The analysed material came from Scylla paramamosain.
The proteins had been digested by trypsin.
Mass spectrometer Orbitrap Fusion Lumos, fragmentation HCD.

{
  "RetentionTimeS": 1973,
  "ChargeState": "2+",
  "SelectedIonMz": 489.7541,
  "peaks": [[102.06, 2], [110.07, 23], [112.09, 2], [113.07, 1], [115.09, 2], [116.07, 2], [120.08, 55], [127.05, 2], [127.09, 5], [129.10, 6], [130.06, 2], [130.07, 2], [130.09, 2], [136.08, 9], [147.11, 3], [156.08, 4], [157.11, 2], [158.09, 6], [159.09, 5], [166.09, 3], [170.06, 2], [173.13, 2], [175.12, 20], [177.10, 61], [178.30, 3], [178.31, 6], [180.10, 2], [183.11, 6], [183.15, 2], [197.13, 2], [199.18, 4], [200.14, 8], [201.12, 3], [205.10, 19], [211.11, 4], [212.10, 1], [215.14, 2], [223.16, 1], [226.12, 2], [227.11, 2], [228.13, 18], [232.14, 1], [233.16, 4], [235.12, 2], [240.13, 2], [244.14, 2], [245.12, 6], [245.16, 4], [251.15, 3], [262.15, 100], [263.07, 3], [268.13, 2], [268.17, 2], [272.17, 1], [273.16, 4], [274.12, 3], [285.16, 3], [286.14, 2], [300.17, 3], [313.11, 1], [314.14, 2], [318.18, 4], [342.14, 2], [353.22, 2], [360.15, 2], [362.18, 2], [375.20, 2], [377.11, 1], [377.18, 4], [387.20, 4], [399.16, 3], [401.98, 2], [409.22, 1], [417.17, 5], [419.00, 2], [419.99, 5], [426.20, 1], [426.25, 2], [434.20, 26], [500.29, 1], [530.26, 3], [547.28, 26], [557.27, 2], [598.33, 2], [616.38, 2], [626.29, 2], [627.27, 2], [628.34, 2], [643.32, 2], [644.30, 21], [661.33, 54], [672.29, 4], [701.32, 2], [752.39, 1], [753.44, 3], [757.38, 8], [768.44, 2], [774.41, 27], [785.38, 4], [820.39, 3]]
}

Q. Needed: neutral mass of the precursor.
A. With 1.00728 as the proton mass, (m/z − 1.00728) × 2 = 977.494 Da.

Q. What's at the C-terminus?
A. Arginine, written R.

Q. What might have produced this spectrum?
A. GFLNLGDSR
Reliability: 99%

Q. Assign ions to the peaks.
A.
imm R-NH3	112.09
imm F	120.08
y1-H2O	157.11
y1-NH3	158.09
y1	175.12
a2	177.10
internal LN-CO	200.14
b2	205.10
internal LN	228.13
y2-H2O	244.14
y2-NH3	245.12
y2	262.15
internal NLG	285.16
internal LGD	286.14
b3-H2O	300.17
b3	318.18
y3-NH3	360.15
internal FLN	375.20
y3	377.18
y4-NH3	417.17
y4	434.20
y5-NH3	530.26
y5	547.28
y6-H2O	643.32
y6-NH3	644.30
y6	661.33
y7-NH3	757.38
y7	774.41

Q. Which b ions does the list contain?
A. b2 and b3.